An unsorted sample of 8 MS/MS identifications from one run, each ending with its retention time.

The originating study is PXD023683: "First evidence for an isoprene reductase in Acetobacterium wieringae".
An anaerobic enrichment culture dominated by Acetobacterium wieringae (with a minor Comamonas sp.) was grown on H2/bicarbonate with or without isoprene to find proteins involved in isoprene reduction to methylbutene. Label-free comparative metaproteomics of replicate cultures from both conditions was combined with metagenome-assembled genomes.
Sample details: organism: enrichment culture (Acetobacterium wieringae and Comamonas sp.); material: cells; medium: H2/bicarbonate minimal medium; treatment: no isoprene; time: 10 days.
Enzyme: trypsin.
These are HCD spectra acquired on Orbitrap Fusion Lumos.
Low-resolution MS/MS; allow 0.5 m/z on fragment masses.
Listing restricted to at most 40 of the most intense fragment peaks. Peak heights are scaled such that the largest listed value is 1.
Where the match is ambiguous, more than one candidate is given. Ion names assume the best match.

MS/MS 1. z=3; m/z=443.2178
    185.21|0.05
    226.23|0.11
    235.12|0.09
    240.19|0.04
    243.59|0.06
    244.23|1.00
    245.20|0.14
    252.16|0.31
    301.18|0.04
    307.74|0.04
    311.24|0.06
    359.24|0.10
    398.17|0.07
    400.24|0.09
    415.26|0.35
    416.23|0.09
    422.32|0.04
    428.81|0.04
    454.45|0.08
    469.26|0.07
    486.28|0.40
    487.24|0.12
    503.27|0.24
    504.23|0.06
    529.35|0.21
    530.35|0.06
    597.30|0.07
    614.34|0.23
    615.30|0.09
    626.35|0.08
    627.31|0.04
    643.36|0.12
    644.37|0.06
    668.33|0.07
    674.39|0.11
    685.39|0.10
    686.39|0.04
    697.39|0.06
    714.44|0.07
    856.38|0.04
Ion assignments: 226.23 is y2-H2O, 235.12 is b2-NH3, 243.59 is b4(2+), 244.23 is y2, 252.16 is b2, 307.74 is b5(2+), 359.24 is y3, 398.17 is b3-NH3, 400.24 is b7(2+), 415.26 is b3, 416.23 is b3 13C, 428.81 is b8(2+), 469.26 is b4-NH3, 486.28 is b4, 487.24 is b4 13C, 529.35 is y5, 530.35 is y5 13C, 597.30 is b5-NH3, 614.34 is b5, 615.30 is b5 13C, 626.35 is y6-NH3, 627.31 is y6-NH3 13C, 643.36 is y6, 644.37 is y6 13C, 668.33 is b6-NH3, 685.39 is b6, 686.39 is b6 13C, 697.39 is y7-NH3, 714.44 is y7, 856.38 is b8
Best match: NHYAQANGIDPK, probability 99%
tR = 23.2 min

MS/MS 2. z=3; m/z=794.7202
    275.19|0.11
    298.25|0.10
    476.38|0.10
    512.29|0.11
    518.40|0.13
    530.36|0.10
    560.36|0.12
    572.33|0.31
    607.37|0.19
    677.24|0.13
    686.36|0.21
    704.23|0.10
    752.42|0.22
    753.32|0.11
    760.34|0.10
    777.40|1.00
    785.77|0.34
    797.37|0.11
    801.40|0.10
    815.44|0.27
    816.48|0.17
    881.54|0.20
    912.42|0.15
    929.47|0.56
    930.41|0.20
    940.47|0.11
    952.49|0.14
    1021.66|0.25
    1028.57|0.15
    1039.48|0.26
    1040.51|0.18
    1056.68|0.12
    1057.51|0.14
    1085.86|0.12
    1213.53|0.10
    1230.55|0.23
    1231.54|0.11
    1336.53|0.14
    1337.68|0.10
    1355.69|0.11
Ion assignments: 275.19 is y3, 518.40 is b4, 572.33 is y6, 686.36 is y7, 752.42 is b6, 753.32 is b6 13C, 797.37 is y8-H2O, 815.44 is y8, 816.48 is y8 13C, 881.54 is b7, 912.42 is y9-NH3, 929.47 is y9, 930.41 is y9 13C, 952.49 is b8, 1028.57 is y10, 1039.48 is b9, 1040.51 is b9 13C, 1213.53 is y12-NH3, 1230.55 is y12, 1231.54 is y12 13C
Best match: KFLEAYEASIDSVNENPAEGAK, probability 99%
tR = 32.8 min

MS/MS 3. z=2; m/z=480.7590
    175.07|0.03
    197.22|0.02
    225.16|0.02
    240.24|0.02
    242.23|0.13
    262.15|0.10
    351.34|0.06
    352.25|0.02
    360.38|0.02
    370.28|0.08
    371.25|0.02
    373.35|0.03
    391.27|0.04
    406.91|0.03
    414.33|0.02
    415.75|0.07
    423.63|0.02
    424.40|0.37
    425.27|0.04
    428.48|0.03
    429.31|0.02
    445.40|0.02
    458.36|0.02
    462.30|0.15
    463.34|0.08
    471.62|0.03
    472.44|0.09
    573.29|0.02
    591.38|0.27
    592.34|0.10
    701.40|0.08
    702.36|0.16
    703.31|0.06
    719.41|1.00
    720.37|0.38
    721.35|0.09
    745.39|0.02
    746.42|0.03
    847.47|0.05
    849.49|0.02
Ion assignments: 175.07 is y1, 225.16 is b2-NH3, 242.23 is b2, 262.15 is y2, 360.38 is y6(2+), 370.28 is b3, 371.25 is b3 13C, 391.27 is y3, 424.40 is y7(2+), 462.30 is y4, 573.29 is y5-H2O, 591.38 is y5, 592.34 is y5 13C, 701.40 is y6-H2O, 702.36 is y6-NH3, 703.31 is y6-NH3 13C, 719.41 is y6, 720.37 is y6 13C, 847.47 is y7
Best match: LKQEAESR, probability 99%
tR = 18.4 min

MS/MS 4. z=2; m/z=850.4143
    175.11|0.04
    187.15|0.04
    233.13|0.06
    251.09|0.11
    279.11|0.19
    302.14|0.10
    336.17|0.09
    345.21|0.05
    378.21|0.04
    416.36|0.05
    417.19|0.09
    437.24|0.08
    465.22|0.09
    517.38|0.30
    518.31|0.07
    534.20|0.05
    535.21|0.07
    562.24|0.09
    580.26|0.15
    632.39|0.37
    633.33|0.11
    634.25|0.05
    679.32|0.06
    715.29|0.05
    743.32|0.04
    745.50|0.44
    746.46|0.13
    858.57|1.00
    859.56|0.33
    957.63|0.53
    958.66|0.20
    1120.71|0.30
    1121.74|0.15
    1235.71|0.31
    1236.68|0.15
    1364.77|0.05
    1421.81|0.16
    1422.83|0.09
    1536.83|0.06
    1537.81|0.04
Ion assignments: 175.11 is y1, 251.09 is a2, 279.11 is b2, 336.17 is b3, 345.21 is y3, 416.36 is y4, 437.24 is a4, 465.22 is b4, 517.38 is y5, 518.31 is y5 13C, 562.24 is b5-H2O, 580.26 is b5, 632.39 is y6, 633.33 is y6 13C, 715.29 is a6, 743.32 is b6, 745.50 is y7, 746.46 is y7 13C, 858.57 is y8, 859.56 is y8 13C, 957.63 is y9, 958.66 is y9 13C, 1120.71 is y10, 1121.74 is y10 13C, 1235.71 is y11, 1236.68 is y11 13C, 1364.77 is y12, 1421.81 is y13, 1422.83 is y13 13C, 1536.83 is y14, 1537.81 is y14 13C
Best match: YDGEDYVLIDTAGLR, probability 99%
tR = 37.4 min

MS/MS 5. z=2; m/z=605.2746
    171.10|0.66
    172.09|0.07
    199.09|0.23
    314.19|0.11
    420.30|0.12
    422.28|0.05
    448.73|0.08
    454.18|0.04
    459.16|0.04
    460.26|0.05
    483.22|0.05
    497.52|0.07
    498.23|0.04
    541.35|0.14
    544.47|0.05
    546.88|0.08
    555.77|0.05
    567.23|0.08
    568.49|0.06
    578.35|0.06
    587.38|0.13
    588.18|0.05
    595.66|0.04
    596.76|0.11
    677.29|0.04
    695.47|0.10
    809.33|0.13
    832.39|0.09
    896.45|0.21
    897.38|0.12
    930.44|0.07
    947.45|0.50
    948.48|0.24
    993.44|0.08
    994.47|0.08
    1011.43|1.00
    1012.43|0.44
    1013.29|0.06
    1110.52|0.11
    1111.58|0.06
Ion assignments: 171.10 is a2, 199.09 is b2, 314.19 is b3, 420.30 is y4, 448.73 is y8(2+), 498.23 is b5-NH3, 546.88 is y10-H2O(2+), 555.77 is y10(2+), 567.23 is y5, 677.29 is y6-H2O, 695.47 is y6, 809.33 is y7, 896.45 is y8, 897.38 is y8 13C, 930.44 is b9-H2O, 948.48 is b9, 993.44 is y9-H2O, 994.47 is y9-NH3, 1011.43 is y9, 1012.43 is y9 13C, 1110.52 is y10, 1111.58 is y10 13C
Best match: VVDSNQM(+15.99)TGDK, probability 99%
tR = 19.2 min

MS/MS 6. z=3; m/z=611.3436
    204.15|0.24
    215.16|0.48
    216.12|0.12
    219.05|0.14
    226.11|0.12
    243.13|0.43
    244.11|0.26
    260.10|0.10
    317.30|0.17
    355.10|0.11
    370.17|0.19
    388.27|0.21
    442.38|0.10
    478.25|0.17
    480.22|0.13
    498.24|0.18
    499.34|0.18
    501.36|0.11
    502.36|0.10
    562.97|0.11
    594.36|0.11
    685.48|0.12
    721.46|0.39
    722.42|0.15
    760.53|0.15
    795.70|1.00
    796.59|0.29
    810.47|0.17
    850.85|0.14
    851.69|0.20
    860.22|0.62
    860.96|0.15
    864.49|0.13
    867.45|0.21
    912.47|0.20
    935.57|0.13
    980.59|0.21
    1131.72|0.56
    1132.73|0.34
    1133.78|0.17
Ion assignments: 204.15 is y2, 215.16 is a2, 243.13 is b2, 317.30 is y3, 370.17 is y4-H2O, 388.27 is y4, 501.36 is y5, 721.46 is y7, 722.42 is y7 13C, 795.70 is y16(2+), 860.22 is y17(2+), 935.57 is y9, 1131.72 is y11, 1132.73 is y11 13C
Best match: IEAGSDKPVTLGYLALGK, probability 99%
tR = 35.2 min

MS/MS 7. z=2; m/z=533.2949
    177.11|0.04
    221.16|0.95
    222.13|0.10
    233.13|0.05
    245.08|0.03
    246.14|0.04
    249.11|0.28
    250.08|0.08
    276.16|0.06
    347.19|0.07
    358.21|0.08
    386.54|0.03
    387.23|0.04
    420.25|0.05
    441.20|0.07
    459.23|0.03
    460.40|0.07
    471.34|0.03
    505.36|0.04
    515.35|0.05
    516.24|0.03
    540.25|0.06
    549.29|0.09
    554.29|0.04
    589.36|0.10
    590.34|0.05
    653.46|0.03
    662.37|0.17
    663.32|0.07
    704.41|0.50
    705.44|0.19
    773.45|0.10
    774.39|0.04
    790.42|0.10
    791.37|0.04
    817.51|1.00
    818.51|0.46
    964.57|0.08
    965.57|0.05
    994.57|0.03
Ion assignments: 221.16 is a2, 246.14 is y2, 249.11 is b2, 347.19 is y3, 459.23 is b4-H2O, 460.40 is y4, 589.36 is y5, 590.34 is y5 13C, 704.41 is y6, 705.44 is y6 13C, 817.51 is y7, 818.51 is y7 13C, 964.57 is y8, 965.57 is y8 13C
Best match: TFIDELTVK, probability 99%
tR = 35.4 min

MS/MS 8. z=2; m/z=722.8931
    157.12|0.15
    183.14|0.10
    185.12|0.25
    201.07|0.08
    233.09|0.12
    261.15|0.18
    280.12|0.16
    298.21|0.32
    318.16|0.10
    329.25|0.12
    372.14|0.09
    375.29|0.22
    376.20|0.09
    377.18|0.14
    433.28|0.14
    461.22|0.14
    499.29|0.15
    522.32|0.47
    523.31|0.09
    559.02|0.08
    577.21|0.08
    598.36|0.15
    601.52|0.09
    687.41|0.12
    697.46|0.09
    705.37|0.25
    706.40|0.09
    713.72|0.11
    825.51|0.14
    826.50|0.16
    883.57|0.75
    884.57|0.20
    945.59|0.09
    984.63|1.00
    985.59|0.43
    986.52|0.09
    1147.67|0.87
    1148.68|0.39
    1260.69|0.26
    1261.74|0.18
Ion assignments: 157.12 is a2 or y1-H2O, 185.12 is b2, 280.12 is b3-H2O, 298.21 is b3, 329.25 is y3, 433.28 is a4, 461.22 is b4, 499.29 is y5, 559.02 is b11(2+), 598.36 is y6, 697.46 is y7, 713.72 is p-H2O(2+), 826.50 is y8, 883.57 is y9, 884.57 is y9 13C, 984.63 is y10, 985.59 is y10 13C, 1147.67 is y11, 1148.68 is y11 13C, 1260.69 is y12, 1261.74 is y12 13C
Best match: SPLYTGEVVGIGPR, probability 99%
tR = 34.0 min